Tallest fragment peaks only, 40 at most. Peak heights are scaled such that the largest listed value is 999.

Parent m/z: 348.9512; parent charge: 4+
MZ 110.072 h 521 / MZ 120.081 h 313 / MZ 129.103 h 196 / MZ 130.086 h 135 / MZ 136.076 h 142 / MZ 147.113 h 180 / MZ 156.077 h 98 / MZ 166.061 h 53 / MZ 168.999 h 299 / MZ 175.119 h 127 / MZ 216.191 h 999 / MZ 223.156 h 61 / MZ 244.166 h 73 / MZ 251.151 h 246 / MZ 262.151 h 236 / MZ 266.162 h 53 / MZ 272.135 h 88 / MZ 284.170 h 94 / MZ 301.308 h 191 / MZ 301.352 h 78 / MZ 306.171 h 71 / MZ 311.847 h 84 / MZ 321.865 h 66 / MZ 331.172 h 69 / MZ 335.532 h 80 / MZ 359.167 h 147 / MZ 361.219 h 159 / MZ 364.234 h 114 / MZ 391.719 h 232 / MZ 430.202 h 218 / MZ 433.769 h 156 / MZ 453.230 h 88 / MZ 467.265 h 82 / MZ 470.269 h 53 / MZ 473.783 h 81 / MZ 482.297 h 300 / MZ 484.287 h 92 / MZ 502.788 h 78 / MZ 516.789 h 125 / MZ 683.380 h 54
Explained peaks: 110.072 immonium H, 175.119 y1, 262.151 y2, 272.135 b2, 321.865 y8 3+, 331.172 a3, 359.167 b3, 361.219 y3, 391.719 b7 2+, 430.202 b4, 433.769 y7 2+, 473.783 y8-NH3 2+, 482.297 y8 2+, 516.789 b9 2+
Possible sequences:
  DRSAPVRLHVSR - 99%
Modifications: none
Share of listed intensity explained: 39%
Taxon: Mus musculus
Order not shown by the fragments: D1-R2, V6-R7, L8-H9

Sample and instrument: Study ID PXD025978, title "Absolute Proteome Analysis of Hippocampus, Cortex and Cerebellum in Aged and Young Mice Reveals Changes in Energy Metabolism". The sample analysed here came from Mus musculus. Experimental condition: strain: C57BL/10J; extract: SDS lysate, MED FASP LysC and trypsin digest. Protein digestion was performed with trypsin. These are HCD spectra acquired on Q Exactive HF.